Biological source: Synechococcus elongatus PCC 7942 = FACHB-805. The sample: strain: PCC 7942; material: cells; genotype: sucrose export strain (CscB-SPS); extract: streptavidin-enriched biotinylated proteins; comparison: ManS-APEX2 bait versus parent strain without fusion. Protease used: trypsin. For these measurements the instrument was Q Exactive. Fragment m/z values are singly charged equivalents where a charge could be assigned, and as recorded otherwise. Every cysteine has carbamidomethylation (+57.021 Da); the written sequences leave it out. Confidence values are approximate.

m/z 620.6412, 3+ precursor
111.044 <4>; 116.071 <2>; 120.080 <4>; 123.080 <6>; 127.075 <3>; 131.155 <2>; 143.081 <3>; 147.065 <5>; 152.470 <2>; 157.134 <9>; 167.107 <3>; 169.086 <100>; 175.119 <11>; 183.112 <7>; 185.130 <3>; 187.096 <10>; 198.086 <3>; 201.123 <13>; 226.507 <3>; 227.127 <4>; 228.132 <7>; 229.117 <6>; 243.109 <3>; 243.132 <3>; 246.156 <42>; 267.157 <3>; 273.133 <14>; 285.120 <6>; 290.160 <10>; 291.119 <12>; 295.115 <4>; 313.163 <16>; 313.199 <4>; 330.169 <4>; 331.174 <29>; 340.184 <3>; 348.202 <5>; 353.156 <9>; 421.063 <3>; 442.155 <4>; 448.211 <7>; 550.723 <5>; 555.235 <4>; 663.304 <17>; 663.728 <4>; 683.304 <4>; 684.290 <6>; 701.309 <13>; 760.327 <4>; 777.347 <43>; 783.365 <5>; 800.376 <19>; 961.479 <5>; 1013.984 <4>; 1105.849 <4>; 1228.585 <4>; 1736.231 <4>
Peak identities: {"y1": 175.119, "b2": 243.109, "y2": 246.156, "b4-NH3": 442.155, "y4": 448.211, "b5-NH3": 555.235, "y6": 663.304, "b6-H2O": 683.304, "b6": 701.309, "y7-NH3": 760.327, "y7": 777.347, "b7": 800.376}
Candidate: QNTDLEVVAINNTSDAR - secure
Elemental formula: C75H126N24O31 | Error: -0.2 ppm | Matched intensity: 32% | Cleavages seen: 8 of 16 | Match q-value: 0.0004 | Neutral mass: 1858.902 Da | Order not fixed by the main ion series: Q1-N2, T3-E6, V8-I10, N12-T13, S14-D15